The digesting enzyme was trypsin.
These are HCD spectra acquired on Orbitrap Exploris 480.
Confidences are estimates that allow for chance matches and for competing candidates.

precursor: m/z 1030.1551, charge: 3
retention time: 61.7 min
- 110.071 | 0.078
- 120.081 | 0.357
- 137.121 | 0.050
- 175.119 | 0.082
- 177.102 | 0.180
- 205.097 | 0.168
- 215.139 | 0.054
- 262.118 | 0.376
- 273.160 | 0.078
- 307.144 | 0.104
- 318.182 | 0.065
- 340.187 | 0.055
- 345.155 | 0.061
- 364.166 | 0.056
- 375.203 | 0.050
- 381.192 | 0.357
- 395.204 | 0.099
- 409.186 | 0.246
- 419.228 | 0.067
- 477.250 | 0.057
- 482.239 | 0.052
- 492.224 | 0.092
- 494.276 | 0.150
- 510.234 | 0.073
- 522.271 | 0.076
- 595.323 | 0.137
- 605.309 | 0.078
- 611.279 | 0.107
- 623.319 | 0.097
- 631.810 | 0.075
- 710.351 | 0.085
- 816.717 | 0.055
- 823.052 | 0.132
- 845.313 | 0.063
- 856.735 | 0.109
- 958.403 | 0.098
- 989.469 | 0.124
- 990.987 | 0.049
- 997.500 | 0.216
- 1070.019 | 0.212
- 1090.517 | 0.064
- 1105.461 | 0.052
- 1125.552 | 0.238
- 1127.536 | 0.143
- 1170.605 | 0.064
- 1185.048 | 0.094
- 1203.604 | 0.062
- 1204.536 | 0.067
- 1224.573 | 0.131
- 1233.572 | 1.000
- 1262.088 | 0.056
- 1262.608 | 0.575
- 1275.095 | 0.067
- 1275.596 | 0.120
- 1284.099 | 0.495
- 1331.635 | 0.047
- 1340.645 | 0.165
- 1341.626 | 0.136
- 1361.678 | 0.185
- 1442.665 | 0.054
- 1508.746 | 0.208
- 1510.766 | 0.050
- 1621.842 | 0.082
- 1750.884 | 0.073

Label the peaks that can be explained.
1233.572 [y(22)++], 1262.608 [y(11)], 1284.099 [y(23)++], 262.118 [b(3)], 120.081 [imm F], 381.192 [a(4)], 409.186 [b(4)], 1125.552 [y(10)], 997.500 [y(9)], 1070.019 [y(19)++], 1508.746 [y(13)], 1361.678 [y(12)], 177.102 [a(2)], 205.097 [b(2)], 1340.645 [y(24)++], 494.276 [a(5)], 1127.536 [y(20)++], 595.323 [a(6)], 1224.573 [y(22)-H2O++], 1275.596 [y(23)-NH3++], 611.279 [y(5)], 395.204 [y(3)], 623.319 [b(6)], 1185.048 [y(21)++], 710.351 [y(6)], 1621.842 [y(14)], 175.119 [y(1)], 110.071 [imm H], 605.309 [b(6)-H2O], 522.271 [b(5)], 631.810 [y(11)++], 1750.884 [y(15)], 1275.095 [y(23)-H2O++], 419.228 [internal-GFIT], 318.182 [internal-GFI], 215.139 [internal-IT], 990.987 [y(17)++], 1331.635 [y(24)-H2O++]

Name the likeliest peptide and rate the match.
1. GFGFITPDDGTTEELFVHQSSIVSEGYR (very strong, 99%)

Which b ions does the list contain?
b2, b3, b4, b5 and b6.

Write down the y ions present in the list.
y1, y3, y5, y6, y9, y10, y11, y12, y13, y14, y15, y17, y19, y20, y21, y22, y23 and y24.

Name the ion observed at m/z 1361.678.
The peak at m/z 1361.678 comes from y(12), that is, the last 12 residues (VHQSSIVSEGYR), charge 1+.

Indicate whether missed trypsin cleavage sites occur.
There are none.